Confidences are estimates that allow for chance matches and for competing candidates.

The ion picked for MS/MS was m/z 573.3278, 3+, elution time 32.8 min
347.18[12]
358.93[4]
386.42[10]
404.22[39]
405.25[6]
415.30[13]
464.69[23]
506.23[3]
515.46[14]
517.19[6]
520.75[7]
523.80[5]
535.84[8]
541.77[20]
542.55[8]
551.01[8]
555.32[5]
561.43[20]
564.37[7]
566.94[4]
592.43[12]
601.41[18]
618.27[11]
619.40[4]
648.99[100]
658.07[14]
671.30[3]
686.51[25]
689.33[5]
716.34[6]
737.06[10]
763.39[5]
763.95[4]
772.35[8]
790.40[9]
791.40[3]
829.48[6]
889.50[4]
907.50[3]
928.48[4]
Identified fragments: y3 +TAR (347.18) | y4 +G (404.22) | y6 +TL (618.27) | y7 +A (689.33) | y8 +T (790.40) | y9 +V (889.50) | b6 (829.48) | b6^2+ (415.30) | b7 +V (928.48) | b7^2+ (464.69) | b8^2+ +T (515.46) | b9^2+ +A (551.01) | b11^2+ +TL (658.07) | b12^2+ +G (686.51) | b13^2+ +T (737.06) | y7-H2O (671.30) | b8-H2O^2+ (506.23) | b9-H2O^2+ (541.77) | b11-H2O^2+ (648.99) | b14-H2O^2+ (763.39) | b10-H2O^2+ or y12-H2O^2+ (592.43) | b10^2+ or y12^2+ (601.41) | y4 iso1 (405.25) | y6 iso1 (619.40) | y8 iso1 (791.40)
Top hit: [+229.1629]-GETQALVTATLGTAR, probability 99%
Formula: C70[13C]4H129N20[15N]O25 | Calculated monoisotopic mass: 1716.9573 Da | Mass error: +2.5 ppm | Observed mass: 1716.962 Da

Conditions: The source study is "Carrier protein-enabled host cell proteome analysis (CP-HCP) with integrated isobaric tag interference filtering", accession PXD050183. Biological source: Escherichia coli. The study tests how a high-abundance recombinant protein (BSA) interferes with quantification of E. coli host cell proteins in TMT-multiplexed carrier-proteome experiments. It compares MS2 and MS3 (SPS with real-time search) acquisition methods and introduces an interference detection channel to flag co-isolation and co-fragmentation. Sample conditions: strain: DH5-alpha; material: cell lysate digest; medium: LB broth. Peptides were produced with trypsin as the protease. Acquisition: CID on Orbitrap Fusion. Expect fragment mass errors of up to 0.5 m/z.